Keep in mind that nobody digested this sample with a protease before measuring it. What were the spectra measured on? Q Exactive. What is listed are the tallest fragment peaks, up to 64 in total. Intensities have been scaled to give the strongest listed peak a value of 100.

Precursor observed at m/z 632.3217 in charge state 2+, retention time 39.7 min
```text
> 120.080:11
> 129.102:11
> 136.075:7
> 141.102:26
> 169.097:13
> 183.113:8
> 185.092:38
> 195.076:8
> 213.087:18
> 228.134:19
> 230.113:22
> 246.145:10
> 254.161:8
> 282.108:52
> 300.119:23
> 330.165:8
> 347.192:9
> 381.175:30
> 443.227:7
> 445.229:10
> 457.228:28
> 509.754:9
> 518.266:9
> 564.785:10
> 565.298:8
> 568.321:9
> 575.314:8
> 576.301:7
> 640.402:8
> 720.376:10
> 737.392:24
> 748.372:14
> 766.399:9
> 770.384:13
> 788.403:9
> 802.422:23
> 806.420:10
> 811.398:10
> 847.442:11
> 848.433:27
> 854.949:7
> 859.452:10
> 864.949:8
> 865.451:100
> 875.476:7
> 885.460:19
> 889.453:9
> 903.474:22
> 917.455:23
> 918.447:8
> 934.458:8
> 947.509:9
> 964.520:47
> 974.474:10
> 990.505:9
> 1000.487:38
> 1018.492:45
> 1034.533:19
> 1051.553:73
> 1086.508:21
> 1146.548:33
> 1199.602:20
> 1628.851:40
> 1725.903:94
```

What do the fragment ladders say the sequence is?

The precursor at m/z 632.3217 with charge 2+ has a neutral mass of 1262.629 Da.

Beginning at water plus a proton (19.018), read the y ions from the C-terminus:
y2 246.145: +227.127 = possibly A + R, or L/I + N, or Q + V
y3 347.192: +101.047 = T
y 737.392: +390.200 = a gap (residues unknown)
y 865.451: +128.059 = Q
y 964.520: +99.069 = V
y 1051.553: +87.033 = S
Whole peptide (MH+) minus the last y ion: 212.08 = possibly D + P

From a start of one proton (1.007), the b ions read from the N-terminal end:
b2 213.087: +212.080 = possibly D + P
b3 300.119: +87.032 = S
b 770.384: +470.265 = a gap (residues unknown)
b 917.455: +147.071 = F
b 1018.492: +101.037 = T
b 1146.548: +128.056 = Q
From: last b ion; to: whole peptide (MH+ - H2O); difference: 99.08 = V

Given the precursor mass, the b ion at 770.384 and the y ion at 737.392 break bonds that are 243.13 apart: possibly D + K, or R + S

These singly charged ions give only part of the sequence: <gap 212.080>SVQ<gap 243.13>FTQV.

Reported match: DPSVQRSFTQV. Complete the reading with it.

212.080 Da is DP, whose residues add up to 212.080.
243.13 Da is RS, whose residues add up to 243.133.
The peptide's calculated mass is 1262.626 Da.

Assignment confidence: 0.99
Fragment ions: 246.145 y2 +QV, 347.192 y3 +T, 737.392 y6 +RSF, 865.451 y7 +Q, 964.520 y8 +V, 1051.553 y9 +S, 213.087 b2 +DP, 300.119 b3 +S, 770.384 b7, 917.455 b8 +F, 1018.492 b9 +T, 509.754 b9²⁺, 1146.548 b10 +Q, 228.134 y2-H2O, 330.165 y3-NH3, 847.442 y7-H2O, 848.433 y7-NH3, 1034.533 y9-NH3, 195.076 b2-H2O, 282.108 b3-H2O, 381.175 b4-H2O, 1000.487 b9-H2O, 185.092 a2, 889.453 a8, 990.505 a9, 230.113 internal-TQ, 568.321 internal-PSVQR, 120.080 imm. F